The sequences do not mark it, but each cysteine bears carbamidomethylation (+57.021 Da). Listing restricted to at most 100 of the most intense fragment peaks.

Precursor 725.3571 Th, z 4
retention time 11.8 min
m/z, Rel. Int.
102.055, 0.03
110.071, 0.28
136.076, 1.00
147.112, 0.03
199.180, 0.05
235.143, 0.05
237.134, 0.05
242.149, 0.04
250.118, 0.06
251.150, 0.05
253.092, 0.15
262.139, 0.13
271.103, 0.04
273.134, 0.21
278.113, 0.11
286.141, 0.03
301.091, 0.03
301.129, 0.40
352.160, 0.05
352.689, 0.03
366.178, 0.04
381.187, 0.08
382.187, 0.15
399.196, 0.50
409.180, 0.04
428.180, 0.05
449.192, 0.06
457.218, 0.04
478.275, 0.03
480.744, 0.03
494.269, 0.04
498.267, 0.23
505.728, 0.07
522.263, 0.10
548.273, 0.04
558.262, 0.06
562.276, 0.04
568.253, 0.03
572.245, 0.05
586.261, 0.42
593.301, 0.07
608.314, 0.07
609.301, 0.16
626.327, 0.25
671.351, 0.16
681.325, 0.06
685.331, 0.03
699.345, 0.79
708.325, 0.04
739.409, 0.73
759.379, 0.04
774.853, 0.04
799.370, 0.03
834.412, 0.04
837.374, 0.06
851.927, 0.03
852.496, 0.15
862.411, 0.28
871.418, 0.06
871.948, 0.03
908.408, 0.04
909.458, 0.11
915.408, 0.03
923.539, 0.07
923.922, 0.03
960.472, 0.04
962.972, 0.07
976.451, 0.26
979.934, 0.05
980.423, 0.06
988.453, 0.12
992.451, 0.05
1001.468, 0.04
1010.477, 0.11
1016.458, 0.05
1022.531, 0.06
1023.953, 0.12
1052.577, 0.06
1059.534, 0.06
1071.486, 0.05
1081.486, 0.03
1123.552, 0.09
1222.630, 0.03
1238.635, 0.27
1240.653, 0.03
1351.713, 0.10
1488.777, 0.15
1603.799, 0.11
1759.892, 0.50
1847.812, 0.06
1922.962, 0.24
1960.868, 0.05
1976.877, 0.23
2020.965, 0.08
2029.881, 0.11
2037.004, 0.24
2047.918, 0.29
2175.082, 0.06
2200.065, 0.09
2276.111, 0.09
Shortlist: {"HYVGELYNYGVDHLGEEAILQVHDK": "high, 99%"}
Chemical formula: C131H192N34O41; Calculated monoisotopic mass: 2897.3984 Da; Precursor error: +0.3 ppm; Share of listed intensity explained: 77%; Backbone bonds with an ion: 20 of 24; Precursor neutral mass: 2897.399 Da; Order not shown by the fragments: H1-Y2, V3-G4, G10-V11, G15-E16
Peak assignments: imm E = 102.06; imm H = 110.07; imm Y = 136.08; y1 = 147.11; internal VH = 237.13; internal LQ = 242.15; internal YN-CO = 250.12; internal HL = 251.15; internal DH = 253.09; y2 = 262.14; a2 = 273.13; internal YN = 278.11; internal VGE = 286.14; b2 = 301.13; internal VDH = 352.16; internal DHL = 366.18; y3-H2O = 381.19; b3-H2O = 382.19; y3 = 399.20; internal GVDH = 409.18; b4 = 457.22; internal LQVH = 478.28; y4 = 498.27; a5 = 558.26; b5-H2O = 568.25; b5 = 586.26; y5-H2O = 608.31; y5-NH3 = 609.30; y5 = 626.33; a6 = 671.35; b6 = 699.35; y6 = 739.41; a7 = 834.41; y7 = 852.50; b7 = 862.41; y16-NH3++ = 871.95; b16-NH3++ = 915.41; y8 = 923.54; b16++ = 923.92; b8 = 976.45; b17-NH3++ = 979.93; b17++ = 988.45; b18++ = 1023.95; y9 = 1052.58; b19-H2O++ = 1071.49; y11 = 1238.64; y12 = 1351.71; y13 = 1488.78; y14 = 1603.80; y16 = 1759.89; y17 = 1922.96; b18-NH3 = 2029.88; y18 = 2037.00; y19 = 2200.07

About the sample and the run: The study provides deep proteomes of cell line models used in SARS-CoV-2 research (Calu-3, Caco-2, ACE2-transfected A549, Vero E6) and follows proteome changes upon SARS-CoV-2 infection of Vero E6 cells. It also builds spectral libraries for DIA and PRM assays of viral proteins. Conditions of this sample: material: cells. Peptides were produced with trypsin as the protease. The instrument was Orbitrap Fusion Lumos.